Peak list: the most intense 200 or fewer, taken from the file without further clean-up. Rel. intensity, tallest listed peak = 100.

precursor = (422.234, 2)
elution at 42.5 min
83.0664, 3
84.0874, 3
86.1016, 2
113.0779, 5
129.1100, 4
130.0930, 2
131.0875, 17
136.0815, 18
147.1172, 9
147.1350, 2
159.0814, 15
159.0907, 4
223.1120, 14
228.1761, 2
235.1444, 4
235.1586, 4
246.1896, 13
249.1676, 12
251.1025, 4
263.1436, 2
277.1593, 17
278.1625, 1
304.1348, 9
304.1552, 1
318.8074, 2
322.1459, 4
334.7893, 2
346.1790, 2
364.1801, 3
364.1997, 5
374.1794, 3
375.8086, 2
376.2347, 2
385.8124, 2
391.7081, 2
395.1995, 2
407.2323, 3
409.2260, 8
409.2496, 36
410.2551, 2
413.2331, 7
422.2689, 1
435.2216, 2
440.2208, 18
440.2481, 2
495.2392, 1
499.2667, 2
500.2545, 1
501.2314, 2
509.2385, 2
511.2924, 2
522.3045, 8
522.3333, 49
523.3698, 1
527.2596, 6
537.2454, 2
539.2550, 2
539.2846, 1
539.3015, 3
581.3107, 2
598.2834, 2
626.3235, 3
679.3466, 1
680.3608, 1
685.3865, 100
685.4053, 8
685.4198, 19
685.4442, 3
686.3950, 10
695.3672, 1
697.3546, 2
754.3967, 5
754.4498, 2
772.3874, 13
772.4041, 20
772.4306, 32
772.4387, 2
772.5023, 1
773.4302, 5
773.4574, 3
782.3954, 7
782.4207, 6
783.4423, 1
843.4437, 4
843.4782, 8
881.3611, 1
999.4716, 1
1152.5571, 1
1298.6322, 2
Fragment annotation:
m/z 147.12: y1+ +K
m/z 246.19: y2+ +V
m/z 409.25: y3+ +Y
m/z 522.33: y4+ +I
m/z 685.39: y5+ +Y
m/z 772.43: y6+ +S
m/z 159.08: b2+ +AS
m/z 322.15: b3+ +Y
m/z 435.22: b4+ +I
m/z 598.28: b5+ +Y
m/z 697.35: b6+ +V
m/z 228.18: y2-H2O+
m/z 754.40: y6-H2O+
m/z 304.13: b3-H2O+
m/z 679.35: b6-H2O+
m/z 131.09: a2+
m/z 407.23: a4+
m/z 413.23: precursor-H2O++
m/z 843.48: precursor+
m/z 223.11: int(SY-CO)
m/z 235.14: int(YV-CO)
m/z 251.10: int(SY)
m/z 263.14: int(YV)
m/z 277.16: int(YI)
m/z 440.22: int(YIY)
m/z 527.26: int(SYIY)
m/z 539.28: int(YIYV)
m/z 278.16: int(YI) iso1
m/z 410.26: y3+ iso1
m/z 773.43: y6+ iso1
Best hit: ASYIYVK (99%)
Formula: C41H62N8O11
Explained intensity: 62%
Cleavages seen: 6 of 6
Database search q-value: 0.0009
From protein: TEP1-F (Mug2_1, A0A6A4VBF0)
Taxon: Amphibalanus amphitrite

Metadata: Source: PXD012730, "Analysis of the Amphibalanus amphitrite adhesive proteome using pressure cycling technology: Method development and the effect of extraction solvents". The sample was obtained from Amphibalanus amphitrite. The study develops a pressure cycling technology workflow for extracting and digesting proteins from acorn barnacle adhesive (gummy glue) for proteomics. It compares several extraction solvents under pressure (100% or 30% hexafluoroisopropanol, 8 M urea, 60% methanol and combinations), each in triplicate. Experimental condition: material: adhesive (gummy glue). The protein sample was treated with trypsin for digestion. The mass spectrometer was TripleTOF 5600.